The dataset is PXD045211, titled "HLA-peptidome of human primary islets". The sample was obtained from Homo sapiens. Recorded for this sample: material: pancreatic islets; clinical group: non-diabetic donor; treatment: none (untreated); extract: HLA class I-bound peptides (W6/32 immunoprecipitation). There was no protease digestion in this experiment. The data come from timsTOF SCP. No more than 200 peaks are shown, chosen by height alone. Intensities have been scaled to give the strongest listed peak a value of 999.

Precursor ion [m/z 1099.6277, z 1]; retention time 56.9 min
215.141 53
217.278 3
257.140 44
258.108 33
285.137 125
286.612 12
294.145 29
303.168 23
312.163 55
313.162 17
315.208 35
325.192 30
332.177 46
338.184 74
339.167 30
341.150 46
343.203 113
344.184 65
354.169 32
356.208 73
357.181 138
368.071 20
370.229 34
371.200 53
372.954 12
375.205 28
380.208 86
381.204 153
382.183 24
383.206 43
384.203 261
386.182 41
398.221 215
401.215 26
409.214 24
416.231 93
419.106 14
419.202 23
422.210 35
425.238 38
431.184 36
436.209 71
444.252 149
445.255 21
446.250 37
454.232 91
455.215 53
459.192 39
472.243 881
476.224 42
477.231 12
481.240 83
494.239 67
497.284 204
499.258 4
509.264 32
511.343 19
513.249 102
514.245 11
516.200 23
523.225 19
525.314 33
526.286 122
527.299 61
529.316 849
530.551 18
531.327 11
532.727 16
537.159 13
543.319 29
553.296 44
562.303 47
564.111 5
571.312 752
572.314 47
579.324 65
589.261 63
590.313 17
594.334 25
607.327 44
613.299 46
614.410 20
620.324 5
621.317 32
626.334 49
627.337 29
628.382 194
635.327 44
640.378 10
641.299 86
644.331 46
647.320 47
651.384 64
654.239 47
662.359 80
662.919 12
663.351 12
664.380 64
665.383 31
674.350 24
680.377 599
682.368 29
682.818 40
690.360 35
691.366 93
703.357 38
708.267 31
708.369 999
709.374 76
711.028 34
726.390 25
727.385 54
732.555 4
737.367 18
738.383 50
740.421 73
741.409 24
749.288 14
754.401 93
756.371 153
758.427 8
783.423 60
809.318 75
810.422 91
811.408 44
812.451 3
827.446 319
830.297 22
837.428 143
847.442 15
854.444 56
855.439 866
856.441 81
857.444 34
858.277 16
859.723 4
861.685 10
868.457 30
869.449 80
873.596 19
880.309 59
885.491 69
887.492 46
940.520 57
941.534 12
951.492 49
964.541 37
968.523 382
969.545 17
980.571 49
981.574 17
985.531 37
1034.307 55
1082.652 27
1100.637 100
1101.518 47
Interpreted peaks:
- b2, 215.14
- int. HF-CO, 257.14
- int. QE, 258.11
- int. HF, 285.14
- a3, 315.21
- int. QEV-H2O, 339.17
- b3, 343.20
- int. QEV, 357.18
- int. LQE, 371.20
- int. VHF, 384.20
- int. HFL, 398.22
- a4, 444.25
- a4 isotope, 445.26
- b4-H2O, 454.23
- b4-NH3, 455.22
- b4, 472.24
- int. QEVH, 494.24
- int. VHFL, 497.28
- int. EVHF, 513.25
- int. EVHF isotope, 514.25
- y4, 529.32
- a5, 543.32
- b5-H2O, 553.30
- b5, 571.31
- b5 isotope, 572.31
- y5, 628.38
- a6, 680.38
- b6-H2O, 690.36
- b6, 708.37
- b6 isotope, 709.37
- a7, 827.45
- b7-H2O, 837.43
- b7, 855.44
- b7 isotope, 856.44
- b7 2nd isotope, 857.44
- y7-NH3, 868.46
- y7, 885.49
- a8, 940.52
- a8 isotope, 941.53
- b8-NH3, 951.49
- b8, 968.52
- y8-H2O, 980.57
- y8-H2O isotope, 981.57
Ranked matches:
- TLQEVHFLL, probability 99%
Mods: none | Formula: C52H82N12O14 | Calculated monoisotopic mass: 1098.6073 Da | Precursor mass error: +11.9 ppm | Explained intensity: 65% | Protein's organism: Homo sapiens | Measured neutral mass: 1098.620 Da